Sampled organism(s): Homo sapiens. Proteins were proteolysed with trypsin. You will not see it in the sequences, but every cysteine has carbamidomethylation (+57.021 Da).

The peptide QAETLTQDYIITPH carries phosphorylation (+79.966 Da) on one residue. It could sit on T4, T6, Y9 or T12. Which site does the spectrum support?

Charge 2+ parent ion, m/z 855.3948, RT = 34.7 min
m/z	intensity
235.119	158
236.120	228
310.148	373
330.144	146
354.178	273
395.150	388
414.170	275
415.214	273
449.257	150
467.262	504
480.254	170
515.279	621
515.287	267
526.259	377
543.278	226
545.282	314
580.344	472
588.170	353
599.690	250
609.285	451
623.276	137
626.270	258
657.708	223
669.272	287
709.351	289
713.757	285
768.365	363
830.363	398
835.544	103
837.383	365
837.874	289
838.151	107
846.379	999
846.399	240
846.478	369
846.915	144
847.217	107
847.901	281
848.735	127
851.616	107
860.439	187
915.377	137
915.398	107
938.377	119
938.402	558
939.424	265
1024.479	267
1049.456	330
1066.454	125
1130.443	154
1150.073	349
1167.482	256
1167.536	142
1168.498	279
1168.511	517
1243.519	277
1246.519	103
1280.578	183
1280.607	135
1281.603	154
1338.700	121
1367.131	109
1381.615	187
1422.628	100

Supporting ion data: y7 at 938.402 and y8 at 1066.454. Fit: Y9, not T6. y4 at 467.262, y5 at 580.344 and b10 at 1243.519: consistent with Y9, not with T12. The ions b5 at 543.278, y7 at 938.402 and y10 at 1280.578 fit Y9 and not T4. The location is Y9: QAETLTQDY(+79.97)IITPH.

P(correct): 99%
Peaks accounted for:
- 354.178: y3
- 467.262: y4
- 580.344: y5
- 938.402: y7
- 1066.454: y8
- 1280.578: y10
- 1381.615: y11
- 543.278: b5
- 1130.443: b9
- 1243.519: b10
- 235.119: y2-H2O
- 449.257: y4-H2O
- 526.259: b5-NH3
- 515.279: a5
- 846.379: precursor-H2O 2+
- 588.170: int. TQDY(+79.97)